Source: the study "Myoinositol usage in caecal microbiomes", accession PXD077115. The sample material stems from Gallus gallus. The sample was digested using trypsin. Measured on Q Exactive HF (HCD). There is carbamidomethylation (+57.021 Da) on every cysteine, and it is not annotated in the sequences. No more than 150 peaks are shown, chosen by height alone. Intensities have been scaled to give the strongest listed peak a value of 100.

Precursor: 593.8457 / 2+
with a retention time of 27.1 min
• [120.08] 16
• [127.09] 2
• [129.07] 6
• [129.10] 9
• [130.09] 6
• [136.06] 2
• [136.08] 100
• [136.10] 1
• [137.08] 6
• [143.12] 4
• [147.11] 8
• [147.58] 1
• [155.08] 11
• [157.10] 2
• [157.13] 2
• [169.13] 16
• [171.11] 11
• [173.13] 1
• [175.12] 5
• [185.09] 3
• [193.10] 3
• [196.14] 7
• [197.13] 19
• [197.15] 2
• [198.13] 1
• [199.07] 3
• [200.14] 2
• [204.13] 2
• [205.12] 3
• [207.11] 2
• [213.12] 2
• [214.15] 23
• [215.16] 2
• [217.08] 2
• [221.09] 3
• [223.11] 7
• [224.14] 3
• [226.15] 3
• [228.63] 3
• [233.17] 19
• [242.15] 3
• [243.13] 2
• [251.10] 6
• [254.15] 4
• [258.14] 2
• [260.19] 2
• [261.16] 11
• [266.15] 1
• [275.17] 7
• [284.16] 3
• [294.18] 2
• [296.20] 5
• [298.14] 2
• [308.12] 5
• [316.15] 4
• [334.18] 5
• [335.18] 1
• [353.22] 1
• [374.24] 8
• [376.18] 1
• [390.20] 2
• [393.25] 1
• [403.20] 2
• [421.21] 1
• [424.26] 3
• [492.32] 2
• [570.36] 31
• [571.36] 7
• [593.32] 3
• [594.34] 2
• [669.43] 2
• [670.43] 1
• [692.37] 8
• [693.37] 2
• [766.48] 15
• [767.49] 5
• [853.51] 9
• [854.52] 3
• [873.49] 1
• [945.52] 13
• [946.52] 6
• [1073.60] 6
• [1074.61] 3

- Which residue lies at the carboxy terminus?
  Lysine, symbol K.

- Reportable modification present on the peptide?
  No modification to report.

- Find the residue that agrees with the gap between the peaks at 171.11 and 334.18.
  The gap equals 163.07 and corresponds to tyrosine (Y), which has a residue mass of 163.06.

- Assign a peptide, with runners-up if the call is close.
  * IGYSPVPVVGAK, firm, 99%

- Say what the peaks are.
  - 129.07: internal GA
- 129.10: y1-H2O
- 130.09: y1-NH3
- 136.08: immonium Y
- 137.08: immonium Y iso1
- 143.12: a2
- 147.11: y1
- 157.10: internal VG
- 169.13: internal PV-CO
- 171.11: b2
- 185.09: internal SP
- 193.10: internal GY-CO
- 197.13: internal PV
- 198.13: internal PV iso1
- 200.14: y2-H2O
- 221.09: internal GY
- 223.11: internal YS-CO
- 251.10: internal YS
- 258.14: y3-NH3
- 266.15: internal SPV-H2O
- 275.17: y3
- 284.16: internal SPV
- 294.18: internal PVP
- 296.20: internal VPV
- 308.12: internal GYS
- 334.18: b3
- 335.18: b3 iso1
- 353.22: internal PVVG
- 374.24: y4
- 393.25: internal PVPV
- 403.20: b4-H2O
- 421.21: b4
- 424.26: internal PVVGA
- 492.32: internal PVPVV
- 570.36: y6
- 571.36: y6 iso1
- 669.43: y7
- 766.48: y8
- 767.49: y8 iso1
- 853.51: y9
- 854.52: y9 iso1
- 1073.60: y11
- 1074.61: y11 iso1

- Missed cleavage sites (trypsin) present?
  Count: 0.

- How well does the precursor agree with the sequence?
  The calculated m/z is 593.8452, so the error is +0.9 ppm.

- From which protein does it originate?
  Saccharopine dehydrogenase-like oxidoreductase (SCCPDH, A0A8V0XZS5), residues 226 to 237 (shared; other genes: 1).

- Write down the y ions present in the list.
  y1, y3, y4, y6, y7, y8, y9 and y11.